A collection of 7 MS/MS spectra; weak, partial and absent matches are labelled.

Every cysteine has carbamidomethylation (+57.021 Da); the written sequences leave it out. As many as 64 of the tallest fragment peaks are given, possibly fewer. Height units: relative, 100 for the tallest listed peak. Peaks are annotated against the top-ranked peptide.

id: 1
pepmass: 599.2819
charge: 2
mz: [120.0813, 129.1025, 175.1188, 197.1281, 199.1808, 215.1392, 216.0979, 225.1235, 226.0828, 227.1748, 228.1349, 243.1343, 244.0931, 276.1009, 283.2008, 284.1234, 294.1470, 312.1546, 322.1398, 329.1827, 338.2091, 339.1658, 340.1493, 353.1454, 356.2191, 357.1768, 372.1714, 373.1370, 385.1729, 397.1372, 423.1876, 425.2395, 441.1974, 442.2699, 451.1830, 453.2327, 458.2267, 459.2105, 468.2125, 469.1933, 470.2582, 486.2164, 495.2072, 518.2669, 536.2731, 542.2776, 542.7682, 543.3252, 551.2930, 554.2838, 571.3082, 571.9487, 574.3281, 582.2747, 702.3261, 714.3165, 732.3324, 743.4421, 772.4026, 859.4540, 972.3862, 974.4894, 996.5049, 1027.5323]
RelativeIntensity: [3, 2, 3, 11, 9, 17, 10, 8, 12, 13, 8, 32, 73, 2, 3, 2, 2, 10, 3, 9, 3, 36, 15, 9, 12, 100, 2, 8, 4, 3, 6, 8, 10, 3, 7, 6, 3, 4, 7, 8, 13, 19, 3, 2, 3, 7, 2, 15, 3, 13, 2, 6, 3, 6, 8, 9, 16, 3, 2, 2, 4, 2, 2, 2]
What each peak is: -
First choice: none found
Neutral mass: 1196.549 Da

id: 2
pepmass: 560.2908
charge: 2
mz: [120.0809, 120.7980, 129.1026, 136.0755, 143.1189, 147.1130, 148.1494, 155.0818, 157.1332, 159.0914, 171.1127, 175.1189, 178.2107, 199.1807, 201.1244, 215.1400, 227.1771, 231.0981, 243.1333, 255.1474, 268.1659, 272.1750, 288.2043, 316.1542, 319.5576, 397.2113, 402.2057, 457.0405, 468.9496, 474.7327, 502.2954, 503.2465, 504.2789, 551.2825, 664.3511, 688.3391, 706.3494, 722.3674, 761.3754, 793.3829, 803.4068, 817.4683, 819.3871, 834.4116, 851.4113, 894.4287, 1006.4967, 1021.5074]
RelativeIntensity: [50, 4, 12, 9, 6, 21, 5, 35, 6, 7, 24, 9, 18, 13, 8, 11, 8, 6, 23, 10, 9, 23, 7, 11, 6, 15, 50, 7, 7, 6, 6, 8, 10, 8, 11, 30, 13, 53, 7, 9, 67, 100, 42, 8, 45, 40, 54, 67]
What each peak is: -
First choice: no confident match
Neutral mass: 1118.567 Da

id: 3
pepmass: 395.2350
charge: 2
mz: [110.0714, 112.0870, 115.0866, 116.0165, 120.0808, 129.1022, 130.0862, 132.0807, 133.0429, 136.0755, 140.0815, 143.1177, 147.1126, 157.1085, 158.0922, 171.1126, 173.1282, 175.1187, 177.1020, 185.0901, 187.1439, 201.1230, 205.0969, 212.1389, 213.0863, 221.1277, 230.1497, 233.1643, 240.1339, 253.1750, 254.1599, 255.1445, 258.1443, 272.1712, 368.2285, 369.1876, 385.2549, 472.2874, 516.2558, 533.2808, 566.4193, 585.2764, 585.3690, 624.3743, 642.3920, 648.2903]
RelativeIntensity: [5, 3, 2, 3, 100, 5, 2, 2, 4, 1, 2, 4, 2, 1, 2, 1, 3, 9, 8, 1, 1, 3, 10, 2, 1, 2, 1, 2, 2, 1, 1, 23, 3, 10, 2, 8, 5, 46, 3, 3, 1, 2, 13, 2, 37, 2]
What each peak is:
y1	175.1187
y2	272.1712
y3	385.2549
y4	472.2874
y5	585.3690
y6	642.3920
b2	205.0969
y1-H2O	157.1085
y1-NH3	158.0922
y2-H2O	254.1599
y2-NH3	255.1445
y3-NH3	368.2285
a2	177.1020
internal-GI-CO	143.1177
internal-GI	171.1126
internal-IS-CO	173.1282
internal-IS	201.1230
internal-GIS-H2O	240.1339
internal-GIS	258.1443
immonium R-NH3	112.0870
immonium F	120.0808
First choice: FGISLPR (prob. 98%)
PTMs: none
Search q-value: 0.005
Neutral mass: 788.455 Da

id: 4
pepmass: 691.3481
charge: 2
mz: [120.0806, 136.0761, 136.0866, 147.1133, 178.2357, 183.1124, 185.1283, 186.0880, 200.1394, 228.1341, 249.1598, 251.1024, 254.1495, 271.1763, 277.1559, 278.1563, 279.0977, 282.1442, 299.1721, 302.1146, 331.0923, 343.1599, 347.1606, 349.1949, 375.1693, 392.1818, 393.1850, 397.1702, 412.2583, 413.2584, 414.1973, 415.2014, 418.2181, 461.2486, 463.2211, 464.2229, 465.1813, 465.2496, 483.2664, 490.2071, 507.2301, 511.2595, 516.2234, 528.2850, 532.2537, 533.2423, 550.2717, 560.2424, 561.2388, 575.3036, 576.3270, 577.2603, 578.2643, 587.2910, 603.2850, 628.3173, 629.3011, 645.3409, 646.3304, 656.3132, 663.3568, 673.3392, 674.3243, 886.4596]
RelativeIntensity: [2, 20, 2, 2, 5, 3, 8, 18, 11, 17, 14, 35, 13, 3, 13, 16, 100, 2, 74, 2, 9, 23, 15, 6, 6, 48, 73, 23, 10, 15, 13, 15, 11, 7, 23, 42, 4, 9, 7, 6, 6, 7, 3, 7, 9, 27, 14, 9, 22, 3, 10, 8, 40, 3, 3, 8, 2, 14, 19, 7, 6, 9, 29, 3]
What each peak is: -
First choice: no peptide assigned
Neutral mass: 1380.682 Da

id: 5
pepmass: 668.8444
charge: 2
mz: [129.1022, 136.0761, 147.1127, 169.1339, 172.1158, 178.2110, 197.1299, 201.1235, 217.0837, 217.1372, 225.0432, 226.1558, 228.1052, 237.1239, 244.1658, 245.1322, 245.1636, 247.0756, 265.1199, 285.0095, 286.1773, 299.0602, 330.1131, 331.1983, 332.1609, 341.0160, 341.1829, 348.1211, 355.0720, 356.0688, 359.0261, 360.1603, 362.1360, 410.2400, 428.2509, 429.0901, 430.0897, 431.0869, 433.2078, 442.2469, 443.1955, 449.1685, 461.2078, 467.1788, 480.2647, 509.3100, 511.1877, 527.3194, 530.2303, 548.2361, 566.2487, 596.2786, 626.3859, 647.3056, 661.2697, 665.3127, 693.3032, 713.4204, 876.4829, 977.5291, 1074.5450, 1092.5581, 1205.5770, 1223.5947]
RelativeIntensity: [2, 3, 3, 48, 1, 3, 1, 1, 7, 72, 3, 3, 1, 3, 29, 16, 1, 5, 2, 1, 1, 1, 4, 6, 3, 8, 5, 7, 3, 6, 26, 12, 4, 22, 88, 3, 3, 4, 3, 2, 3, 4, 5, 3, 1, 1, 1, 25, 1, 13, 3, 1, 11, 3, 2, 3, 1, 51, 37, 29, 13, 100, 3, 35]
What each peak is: -
First choice: unassigned
Neutral mass: 1335.674 Da

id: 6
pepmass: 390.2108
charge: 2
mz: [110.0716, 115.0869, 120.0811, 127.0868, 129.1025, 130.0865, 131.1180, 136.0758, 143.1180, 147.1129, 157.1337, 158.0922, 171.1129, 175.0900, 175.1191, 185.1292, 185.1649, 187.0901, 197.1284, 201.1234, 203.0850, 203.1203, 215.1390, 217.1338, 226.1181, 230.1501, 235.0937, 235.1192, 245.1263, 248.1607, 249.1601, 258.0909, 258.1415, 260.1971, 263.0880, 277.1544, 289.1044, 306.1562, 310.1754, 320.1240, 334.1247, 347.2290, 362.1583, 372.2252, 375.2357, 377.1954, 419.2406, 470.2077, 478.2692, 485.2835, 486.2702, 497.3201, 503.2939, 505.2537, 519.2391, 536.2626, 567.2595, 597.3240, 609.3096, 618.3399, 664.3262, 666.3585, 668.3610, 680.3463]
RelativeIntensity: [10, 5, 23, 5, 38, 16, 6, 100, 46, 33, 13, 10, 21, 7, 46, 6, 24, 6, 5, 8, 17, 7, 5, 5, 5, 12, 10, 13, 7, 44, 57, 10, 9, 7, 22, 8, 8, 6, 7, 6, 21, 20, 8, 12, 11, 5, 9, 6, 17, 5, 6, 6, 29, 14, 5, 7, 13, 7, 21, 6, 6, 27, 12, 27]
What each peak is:
y1	147.1129
y2	248.1607
y3	347.2290
y4	478.2692
y5	609.3096
y6	680.3463
b2	171.1129
y1-H2O	129.1025
y1-NH3	130.0865
y2-H2O	230.1501
a2	143.1180
internal-AMM	334.1247
internal-MMV	362.1583
First choice: VAMMVTK (prob. 95%)
PTMs: none
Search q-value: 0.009
Neutral mass: 778.407 Da

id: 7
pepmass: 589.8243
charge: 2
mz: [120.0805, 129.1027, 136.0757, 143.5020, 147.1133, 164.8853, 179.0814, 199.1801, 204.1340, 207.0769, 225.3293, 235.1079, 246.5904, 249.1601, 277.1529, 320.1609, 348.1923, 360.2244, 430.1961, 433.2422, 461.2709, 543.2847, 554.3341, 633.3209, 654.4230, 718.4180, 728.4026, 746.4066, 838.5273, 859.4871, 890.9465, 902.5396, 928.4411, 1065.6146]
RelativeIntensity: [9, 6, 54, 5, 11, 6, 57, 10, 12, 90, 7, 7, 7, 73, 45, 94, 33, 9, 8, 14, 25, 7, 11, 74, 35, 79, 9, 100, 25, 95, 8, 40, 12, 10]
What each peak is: -
First choice: unassigned
Neutral mass: 1177.634 Da

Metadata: Species listed for the study: Spodoptera frugiperda and Trichoplusia ni. The proteins were cleaved with trypsin. These are deconvoluted peaks, so an ion of higher charge, the precursor included, can appear at its 1+ m/z.